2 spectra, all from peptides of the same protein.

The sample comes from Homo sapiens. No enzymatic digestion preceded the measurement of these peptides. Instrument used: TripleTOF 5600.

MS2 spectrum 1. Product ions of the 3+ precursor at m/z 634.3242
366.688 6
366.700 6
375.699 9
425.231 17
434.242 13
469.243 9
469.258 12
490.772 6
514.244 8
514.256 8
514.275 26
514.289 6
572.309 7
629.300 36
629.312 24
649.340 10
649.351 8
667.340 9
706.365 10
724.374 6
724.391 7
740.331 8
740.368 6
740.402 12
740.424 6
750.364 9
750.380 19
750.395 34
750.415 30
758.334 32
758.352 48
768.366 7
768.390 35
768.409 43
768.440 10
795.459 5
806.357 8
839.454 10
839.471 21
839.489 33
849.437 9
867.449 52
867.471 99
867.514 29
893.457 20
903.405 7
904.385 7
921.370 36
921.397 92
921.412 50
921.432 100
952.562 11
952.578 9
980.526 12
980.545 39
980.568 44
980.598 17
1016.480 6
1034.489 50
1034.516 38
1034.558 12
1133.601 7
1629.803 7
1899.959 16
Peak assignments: 514.275 is y4, 629.300 is y5 +D, 758.334 is y6 +E, 921.412 is y7 +Y, 1034.489 is y8 +I, 1133.601 is y9 +V, 469.258 is b5, 667.340 is b7 +PT, 768.409 is b8 +T, 867.471 is b9 +V, 434.242 is b9++, 980.545 is b10 +I, 490.772 is b10++, 572.309 is b11++ +Y, 1629.803 is b15, 893.457 is b16++ +R, 740.331 is y6-H2O, 903.405 is y7-H2O, 904.385 is y7-NH3, 1016.480 is y8-H2O, 649.340 is b7-H2O, 750.395 is b8-H2O, 375.699 is b8-H2O++, 849.437 is b9-H2O, 425.231 is b9-H2O++, 740.402 is a8, 839.471 is a9, 952.562 is a10, 514.244 is int. DNQR
Potential peptides:
1. RPGSAPTTVIYEDNQRP (confident)

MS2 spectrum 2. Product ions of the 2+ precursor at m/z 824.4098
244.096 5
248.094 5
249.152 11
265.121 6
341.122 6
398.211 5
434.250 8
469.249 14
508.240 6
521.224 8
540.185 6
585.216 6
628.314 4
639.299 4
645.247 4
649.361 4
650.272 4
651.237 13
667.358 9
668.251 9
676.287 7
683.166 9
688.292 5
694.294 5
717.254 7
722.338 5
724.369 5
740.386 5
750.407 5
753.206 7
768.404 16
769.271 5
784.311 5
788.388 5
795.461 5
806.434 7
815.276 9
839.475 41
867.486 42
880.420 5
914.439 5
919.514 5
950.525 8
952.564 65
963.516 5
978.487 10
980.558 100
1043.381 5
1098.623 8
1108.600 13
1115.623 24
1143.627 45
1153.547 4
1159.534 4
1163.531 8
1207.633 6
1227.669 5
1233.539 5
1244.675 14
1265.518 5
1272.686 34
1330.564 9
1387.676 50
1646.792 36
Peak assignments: 668.251 is y5, 880.420 is y7 +VI, 398.211 is b4, 469.249 is b5 +A, 667.358 is b7 +PT, 768.404 is b8 +T, 867.486 is b9 +V, 434.250 is b9++, 980.558 is b10 +I, 1143.627 is b11 +Y, 1272.686 is b12 +E, 1387.676 is b13 +D, 244.096 is y2-NH3, 650.272 is y5-H2O, 651.237 is y5-NH3, 1233.539 is y11-NH3, 649.361 is b7-H2O, 750.407 is b8-H2O, 963.516 is b10-NH3, 628.314 is b12-NH3++, 839.475 is a9, 952.564 is a10, 1115.623 is a11, 1244.675 is a12, 521.224 is int. IYED
Potential peptides:
1. RPGSAPTTVIYEDNQ (confident)

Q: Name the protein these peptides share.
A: Immunoglobulin lambda variable 6-57 (IGLV6-57, P01721).

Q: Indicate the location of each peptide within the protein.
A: RPGSAPTTVIYEDNQ (59-73), RPGSAPTTVIYEDNQRP (59-75).

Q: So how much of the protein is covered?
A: 17 of 117 residues (15%).